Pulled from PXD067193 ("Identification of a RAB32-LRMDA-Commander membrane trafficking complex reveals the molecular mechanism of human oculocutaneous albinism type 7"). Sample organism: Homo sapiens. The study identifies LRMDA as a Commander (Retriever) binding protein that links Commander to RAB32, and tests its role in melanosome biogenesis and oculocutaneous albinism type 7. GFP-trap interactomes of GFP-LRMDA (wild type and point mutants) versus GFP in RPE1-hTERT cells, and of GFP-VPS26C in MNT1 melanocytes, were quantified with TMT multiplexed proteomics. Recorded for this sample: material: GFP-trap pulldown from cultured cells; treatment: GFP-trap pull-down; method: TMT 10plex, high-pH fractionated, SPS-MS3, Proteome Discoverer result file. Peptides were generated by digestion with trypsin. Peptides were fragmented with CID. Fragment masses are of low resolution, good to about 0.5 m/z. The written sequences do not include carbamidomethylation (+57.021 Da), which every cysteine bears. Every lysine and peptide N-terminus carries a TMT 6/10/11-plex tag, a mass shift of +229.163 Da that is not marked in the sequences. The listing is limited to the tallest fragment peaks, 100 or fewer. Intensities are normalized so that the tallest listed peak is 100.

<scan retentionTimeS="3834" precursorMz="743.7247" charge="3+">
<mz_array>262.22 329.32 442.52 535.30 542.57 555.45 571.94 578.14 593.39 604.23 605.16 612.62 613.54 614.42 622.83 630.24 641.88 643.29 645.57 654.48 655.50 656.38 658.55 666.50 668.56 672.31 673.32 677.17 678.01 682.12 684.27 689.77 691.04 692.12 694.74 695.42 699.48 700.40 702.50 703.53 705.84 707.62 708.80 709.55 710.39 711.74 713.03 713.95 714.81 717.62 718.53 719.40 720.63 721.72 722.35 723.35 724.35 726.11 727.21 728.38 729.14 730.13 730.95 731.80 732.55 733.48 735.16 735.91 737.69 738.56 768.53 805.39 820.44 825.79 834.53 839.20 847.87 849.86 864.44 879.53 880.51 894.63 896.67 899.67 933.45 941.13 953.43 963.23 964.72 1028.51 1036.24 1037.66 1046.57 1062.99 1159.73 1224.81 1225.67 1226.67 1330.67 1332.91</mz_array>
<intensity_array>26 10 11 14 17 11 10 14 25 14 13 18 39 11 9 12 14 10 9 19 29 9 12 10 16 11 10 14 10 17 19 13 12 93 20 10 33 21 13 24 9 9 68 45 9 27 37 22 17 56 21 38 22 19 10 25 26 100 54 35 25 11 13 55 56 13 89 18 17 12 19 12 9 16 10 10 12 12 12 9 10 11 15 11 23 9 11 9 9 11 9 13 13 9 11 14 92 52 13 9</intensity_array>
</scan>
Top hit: AQLLIGAGNSSQSTHMTQR (fairly confident)
Mods: only the fixed ones; Error: -0.5 ppm; Share of listed intensity explained: 9%; Source protein: ATP-dependent RNA helicase DHX58 (DHX58, Q96C10); Protein's organism: Homo sapiens; Measured neutral mass: 2228.152 Da
Peaks accounted for: 535.30 is y4; 672.31 is y5; 731.80 is y14^2; 655.50 is b4; 768.53 is b5; 896.67 is b7; 578.14 is b10^2; 847.87 is b15^2; 879.53 is b7-NH3; 656.38 is b4+i